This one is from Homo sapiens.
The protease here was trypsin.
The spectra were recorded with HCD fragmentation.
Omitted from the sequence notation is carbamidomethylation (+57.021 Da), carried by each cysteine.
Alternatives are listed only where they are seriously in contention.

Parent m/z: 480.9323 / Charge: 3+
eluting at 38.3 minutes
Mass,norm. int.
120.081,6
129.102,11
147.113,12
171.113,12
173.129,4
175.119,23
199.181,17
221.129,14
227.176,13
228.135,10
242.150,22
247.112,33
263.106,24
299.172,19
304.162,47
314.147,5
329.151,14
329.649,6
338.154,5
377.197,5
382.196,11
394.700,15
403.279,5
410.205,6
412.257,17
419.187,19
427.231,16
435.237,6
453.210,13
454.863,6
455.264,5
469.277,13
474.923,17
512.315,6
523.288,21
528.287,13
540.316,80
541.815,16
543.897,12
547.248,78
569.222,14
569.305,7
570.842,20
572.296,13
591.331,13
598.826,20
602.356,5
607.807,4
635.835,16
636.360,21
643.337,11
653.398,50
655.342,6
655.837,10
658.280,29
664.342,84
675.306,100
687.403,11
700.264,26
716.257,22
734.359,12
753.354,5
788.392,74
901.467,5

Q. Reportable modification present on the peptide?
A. The answer is no.

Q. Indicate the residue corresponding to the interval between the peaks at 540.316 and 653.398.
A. The step is 113.082; leucine or isoleucine (L/I) has residue mass 113.084 and matches it.

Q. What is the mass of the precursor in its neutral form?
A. That works out to 1439.775 Da: (m/z − 1.00728) × 3.

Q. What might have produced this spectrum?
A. ILQNAIIQQDER 99%

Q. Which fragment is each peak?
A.
* 175.12 = y1
* 304.16 = y2
* 419.19 = y3
* 547.25 = y4
* 675.31 = y5
* 338.15 = y5++
* 788.39 = y6
* 394.70 = y6++
* 901.47 = y7
* 607.81 = y10++
* 227.18 = b2
* 469.28 = b4
* 540.32 = b5
* 653.40 = b6
* 658.28 = y5-NH3
* 329.15 = y5-H2O++
* 655.34 = y11-H2O++
* 655.84 = y11-NH3++
* 523.29 = b5-NH3
* 199.18 = a2
* 474.92 = parent-H2O+++
* 242.15 = LQ internal
* 299.17 = NAI internal
* 314.15 = QNA internal
* 412.26 = NAII internal
* 427.23 = LQNA internal

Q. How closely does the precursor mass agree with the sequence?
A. The error is +1.3 ppm relative to the theoretical m/z of 480.9317.

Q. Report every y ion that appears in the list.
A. y1, y2, y3, y4, y5, y6, y7 and y10.